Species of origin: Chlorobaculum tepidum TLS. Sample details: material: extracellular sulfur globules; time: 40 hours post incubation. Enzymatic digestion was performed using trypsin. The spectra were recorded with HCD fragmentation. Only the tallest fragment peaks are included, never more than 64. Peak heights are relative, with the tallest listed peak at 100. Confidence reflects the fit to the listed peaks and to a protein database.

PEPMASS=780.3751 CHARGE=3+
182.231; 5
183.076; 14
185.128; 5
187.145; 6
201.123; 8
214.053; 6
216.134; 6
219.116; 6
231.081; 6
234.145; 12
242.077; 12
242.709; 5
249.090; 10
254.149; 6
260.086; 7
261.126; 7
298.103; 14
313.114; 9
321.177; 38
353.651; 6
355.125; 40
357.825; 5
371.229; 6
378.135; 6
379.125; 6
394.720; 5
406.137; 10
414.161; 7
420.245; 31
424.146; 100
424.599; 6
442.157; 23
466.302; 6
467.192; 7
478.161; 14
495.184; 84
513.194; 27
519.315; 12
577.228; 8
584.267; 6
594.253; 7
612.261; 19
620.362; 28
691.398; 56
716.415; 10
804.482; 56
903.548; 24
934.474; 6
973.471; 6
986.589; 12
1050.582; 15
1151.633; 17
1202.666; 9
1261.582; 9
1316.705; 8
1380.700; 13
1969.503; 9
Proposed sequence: (-17.03)-QADGSAVVTM(+15.99)NDTM(+15.99)VLATVVSSK - 99%
Chemical formula: C96H163N25O38S2
Calculated mass: 2338.1032 Da
Intensity explained: 83%
Bond coverage: 17 of 22
Protein match: Polyribonucleotide nucleotidyltransferase (pnp, Q8KBY3)
Residues: 25-47
Species: Chlorobaculum tepidum
Neutral mass: 2338.103 Da
Ions assigned:
ion	m/z
b2	183.076
int LA	185.128
int VT	201.123
y2-H2O	216.134
int TM(+15.99)-H2O	231.081
y2	234.145
int DGS-H2O	242.077
int TM(+15.99)	249.090
int DGS	260.086
b3	298.103
y3	321.177
b4	355.125
int AVVT	371.229
a5	414.161
y4	420.245
b5-H2O	424.146
b5	442.157
int TM(+15.99)ND	478.161
b6-H2O	495.184
b6	513.194
y5	519.315
a7	584.267
b7-H2O	594.253
b7	612.261
y6	620.362
y7	691.398
y8	804.482
y9	903.548
y10-CH4SO	986.589
y10	1050.582
y11	1151.633
y12-CH4SO	1202.666
y13-CH4SO	1316.705
y13	1380.700